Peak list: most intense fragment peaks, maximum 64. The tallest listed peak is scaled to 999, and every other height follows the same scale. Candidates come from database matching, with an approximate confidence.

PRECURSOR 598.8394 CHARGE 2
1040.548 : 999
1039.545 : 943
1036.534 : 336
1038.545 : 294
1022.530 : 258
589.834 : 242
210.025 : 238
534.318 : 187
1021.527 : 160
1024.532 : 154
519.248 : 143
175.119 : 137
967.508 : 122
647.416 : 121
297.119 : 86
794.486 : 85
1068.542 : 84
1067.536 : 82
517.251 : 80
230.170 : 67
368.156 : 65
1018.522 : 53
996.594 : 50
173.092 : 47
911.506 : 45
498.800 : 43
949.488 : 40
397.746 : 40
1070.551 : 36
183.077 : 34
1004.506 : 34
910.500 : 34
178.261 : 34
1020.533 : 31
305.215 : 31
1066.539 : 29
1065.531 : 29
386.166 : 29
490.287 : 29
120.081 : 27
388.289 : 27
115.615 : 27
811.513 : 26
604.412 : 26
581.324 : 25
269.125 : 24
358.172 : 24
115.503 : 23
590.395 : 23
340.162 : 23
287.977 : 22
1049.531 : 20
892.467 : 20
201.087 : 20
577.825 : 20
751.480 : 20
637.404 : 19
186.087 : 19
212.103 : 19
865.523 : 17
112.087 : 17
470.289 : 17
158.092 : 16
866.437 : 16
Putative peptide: EAGGAFGK[+304.2071]R
Chance of being right: 0.99
Other possibilities: none close
PTMs: a TMTpro tag on K8
Formula: C46[13C]7H86N14[15N]2O15
Calculated mass: 1195.6634 Da
Intensity explained: 24%
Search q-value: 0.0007
Protein: ATPase inhibitor, mitochondrial (Atp5if1, O35143)
Neutral mass: 1195.664 Da
Fragment annotation:
1040.548 : 999 <unknown>
1039.545 : 943 <unknown>
1036.534 : 336 <unknown>
1038.545 : 294 <unknown>
1022.530 : 258 <unknown>
589.834 : 242 <precursor-H2O(2+)>
210.025 : 238 <unknown>
534.318 : 187 <y8(2+)>
1021.527 : 160 <unknown>
1024.532 : 154 <unknown>
519.248 : 143 <unknown>
175.119 : 137 <y1>
967.508 : 122 <unknown>
647.416 : 121 <y3-NH3>
297.119 : 86 <b4-H2O>
794.486 : 85 <y4-NH3>
1068.542 : 84 <unknown>
1067.536 : 82 <unknown>
517.251 : 80 <unknown>
230.170 : 67 <unknown>
368.156 : 65 <b5-H2O>
1018.522 : 53 <unknown>
996.594 : 50 <y7>
173.092 : 47 <a2>
911.506 : 45 <unknown>
498.800 : 43 <y7(2+)>
949.488 : 40 <unknown>
397.746 : 40 <y4-NH3(2+)>
1070.551 : 36 <unknown>
183.077 : 34 <b2-H2O>
1004.506 : 34 <unknown>
910.500 : 34 <unknown>
178.261 : 34 <unknown>
1020.533 : 31 <unknown>
305.215 : 31 <intact tag>
1066.539 : 29 <unknown>
1065.531 : 29 <unknown>
386.166 : 29 <b5>
490.287 : 29 <y7-NH3(2+)>
120.081 : 27 <immonium F>
388.289 : 27 <unknown>
115.615 : 27 <unknown>
811.513 : 26 <y4>
604.412 : 26 <unknown>
581.324 : 25 <unknown>
269.125 : 24 <unknown>
358.172 : 24 <a5>
115.503 : 23 <unknown>
590.395 : 23 <y2-NH3>
340.162 : 23 <unknown>
287.977 : 22 <unknown>
1049.531 : 20 <unknown>
892.467 : 20 <unknown>
201.087 : 20 <b2>
577.825 : 20 <unknown>
751.480 : 20 <unknown>
637.404 : 19 <internal-FGK[+304.2071]>
186.087 : 19 <internal-AGG>
212.103 : 19 <unknown>
865.523 : 17 <y5-NH3>
112.087 : 17 <immonium R-NH3>
470.289 : 17 <y6(2+)>
158.092 : 16 <y1-NH3>
866.437 : 16 <unknown>

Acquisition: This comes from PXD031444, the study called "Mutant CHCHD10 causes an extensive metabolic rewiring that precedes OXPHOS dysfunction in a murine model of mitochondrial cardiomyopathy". Organism: Mus musculus. Digestion enzyme: trypsin. Acquisition details: instrument Orbitrap Fusion Lumos, fragmentation HCD.